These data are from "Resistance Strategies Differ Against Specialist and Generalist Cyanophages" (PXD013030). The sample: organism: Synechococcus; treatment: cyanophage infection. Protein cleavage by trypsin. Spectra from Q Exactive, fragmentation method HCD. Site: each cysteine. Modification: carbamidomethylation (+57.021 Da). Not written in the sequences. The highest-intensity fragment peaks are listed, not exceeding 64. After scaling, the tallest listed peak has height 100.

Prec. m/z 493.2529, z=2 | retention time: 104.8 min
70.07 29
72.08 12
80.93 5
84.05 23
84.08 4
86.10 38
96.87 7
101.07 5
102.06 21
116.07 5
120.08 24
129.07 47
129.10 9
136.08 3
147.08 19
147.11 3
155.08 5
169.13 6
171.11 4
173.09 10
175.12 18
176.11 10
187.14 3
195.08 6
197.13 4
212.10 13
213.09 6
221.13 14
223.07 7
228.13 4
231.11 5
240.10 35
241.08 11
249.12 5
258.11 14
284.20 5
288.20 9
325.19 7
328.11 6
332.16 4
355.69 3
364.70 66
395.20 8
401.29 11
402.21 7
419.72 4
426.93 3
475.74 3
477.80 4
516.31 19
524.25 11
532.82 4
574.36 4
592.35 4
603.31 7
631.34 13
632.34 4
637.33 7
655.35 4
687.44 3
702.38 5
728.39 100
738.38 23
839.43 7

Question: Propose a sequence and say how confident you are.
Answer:
1. EQPDDLLR - 99%

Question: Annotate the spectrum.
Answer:
| m/z | ion |
|---|---|
| 70.07 | Imm-P |
| 84.05 | Imm-E-18 |
| 86.10 | Imm-L/I |
| 101.07 | Imm-Q |
| 102.06 | a(1) |
| 175.12 | y(1) |
| 213.09 | internal-PD |
| 240.10 | b(2)-18 |
| 241.08 | b(2)-17 |
| 258.11 | b(2) |
| 288.20 | y(2) |
| 328.11 | internal-PDD |
| 355.69 | y(6)-18(2+) |
| 364.70 | y(6)(2+) |
| 401.29 | y(3) |
| 419.72 | y(7)-18(2+) |
| 516.31 | y(4) |
| 631.34 | y(5) |
| 728.39 | y(6) |
| 839.43 | y(7)-17 |

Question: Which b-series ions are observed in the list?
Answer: b2.